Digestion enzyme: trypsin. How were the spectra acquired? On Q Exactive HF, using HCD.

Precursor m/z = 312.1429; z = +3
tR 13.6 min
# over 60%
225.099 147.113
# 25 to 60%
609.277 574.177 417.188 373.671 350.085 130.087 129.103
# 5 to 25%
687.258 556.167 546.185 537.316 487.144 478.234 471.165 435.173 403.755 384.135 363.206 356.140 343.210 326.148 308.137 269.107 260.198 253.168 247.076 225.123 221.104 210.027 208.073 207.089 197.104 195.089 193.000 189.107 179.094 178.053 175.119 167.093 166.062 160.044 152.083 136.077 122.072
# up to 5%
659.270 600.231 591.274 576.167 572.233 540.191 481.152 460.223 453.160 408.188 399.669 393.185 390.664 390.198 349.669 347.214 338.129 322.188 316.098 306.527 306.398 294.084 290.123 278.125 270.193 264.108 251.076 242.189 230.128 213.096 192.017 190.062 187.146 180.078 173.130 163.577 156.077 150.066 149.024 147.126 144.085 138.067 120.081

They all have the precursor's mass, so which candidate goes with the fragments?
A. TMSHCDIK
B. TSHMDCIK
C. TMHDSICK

It is B, TSHMDCIK.

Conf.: 99%
Identified fragments: 129.103: y1-H2O; 130.087: y1-NH3; 147.113: y1; 163.577: b3(2+); 242.189: y2-H2O; 260.198: y2; 308.137: b3-H2O; 326.148: b3; 338.129: int. SHM-H2O; 350.085: int. MDC; 356.140: int. SHM; 363.206: y3; 373.671: y6(2+); 384.135: int. HMD; 417.188: y7(2+); 460.223: y4-H2O; 471.165: int. SHMD; 478.234: y4; 487.144: int. HMDC; 609.277: y5